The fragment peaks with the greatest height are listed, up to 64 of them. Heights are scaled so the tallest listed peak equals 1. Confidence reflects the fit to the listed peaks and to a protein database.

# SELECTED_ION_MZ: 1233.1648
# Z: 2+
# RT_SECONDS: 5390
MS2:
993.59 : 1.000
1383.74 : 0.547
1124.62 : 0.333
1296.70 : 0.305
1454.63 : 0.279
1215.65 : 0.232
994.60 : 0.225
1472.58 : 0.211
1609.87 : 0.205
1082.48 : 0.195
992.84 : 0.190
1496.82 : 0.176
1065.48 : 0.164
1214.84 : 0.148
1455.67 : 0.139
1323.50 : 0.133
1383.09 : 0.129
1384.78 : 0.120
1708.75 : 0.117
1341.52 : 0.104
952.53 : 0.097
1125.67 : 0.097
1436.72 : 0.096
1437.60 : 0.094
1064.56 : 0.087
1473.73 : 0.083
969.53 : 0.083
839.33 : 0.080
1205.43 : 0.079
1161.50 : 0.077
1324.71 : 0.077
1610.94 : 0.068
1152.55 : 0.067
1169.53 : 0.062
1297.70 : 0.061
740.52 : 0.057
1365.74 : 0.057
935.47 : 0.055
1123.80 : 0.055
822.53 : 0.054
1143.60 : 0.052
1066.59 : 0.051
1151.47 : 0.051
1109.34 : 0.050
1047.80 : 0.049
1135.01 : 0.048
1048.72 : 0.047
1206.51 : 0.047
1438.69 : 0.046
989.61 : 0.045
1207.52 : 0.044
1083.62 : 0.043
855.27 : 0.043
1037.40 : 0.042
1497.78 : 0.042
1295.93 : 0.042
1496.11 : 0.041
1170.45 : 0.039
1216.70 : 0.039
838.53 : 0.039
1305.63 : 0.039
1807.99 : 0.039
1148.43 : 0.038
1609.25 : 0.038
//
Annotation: 993.59 = y(9), 1124.62 = y(10) +M, 1296.70 = y(12) +AT, 1383.74 = y(13) +S, 1496.82 = y(14) +L, 1609.87 = y(15) +L, 1807.99 = y(17) +VV, 969.53 = b(9), 1082.48 = b(10) +L, 1169.53 = b(11) +S, 1365.74 = y(13)-18, 838.53 = b(8)-18, 839.33 = b(8)-17, 952.53 = b(9)-17, 1064.56 = b(10)-18, 1065.48 = b(10)-17, 1152.55 = b(11)-17, 994.60 = y(9) iso1, 1066.59 = b(10)-17 iso1, 1083.62 = b(10) iso1, 1125.67 = y(10) iso1, 1170.45 = b(11) iso1, 1297.70 = y(12) iso1, 1384.78 = y(13) iso1, 1497.78 = y(14) iso1, 1610.94 = y(15) iso1
Assignment: LNSNTQVVLLSATMPSDVLEVTK(+6) (prob. 0.90)
PTMs: a heavy SILAC label on K23; Elemental formula: C100[13C]6H183N27O37S; Monoisotopic mass: 2464.3190 Da; Bonds covered: 7 of 22; Observed mass: 2464.315 Da

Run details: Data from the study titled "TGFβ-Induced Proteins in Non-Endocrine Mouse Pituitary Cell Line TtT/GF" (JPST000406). Sample from Mus musculus. TtT/GF cells SILAC-labelled (light Arg/Lys vs 13C6 Arg/Lys); vehicle (light) mixed with TGFβ or SB431542 (heavy) samples; proteins fractionated into about 24 fractions; LC-MS/MS on LTQ Orbitrap. Experimental condition: strain: TtT/GF; material: cultured cells; silac mix: vehicle (light) and SB431542 TGFβ receptor I inhibitor (heavy); fraction: fraction 4. Peptides were produced with trypsin as the protease. Source instrument: LTQ Orbitrap. The fragment scans are low resolution (about ±0.5 m/z).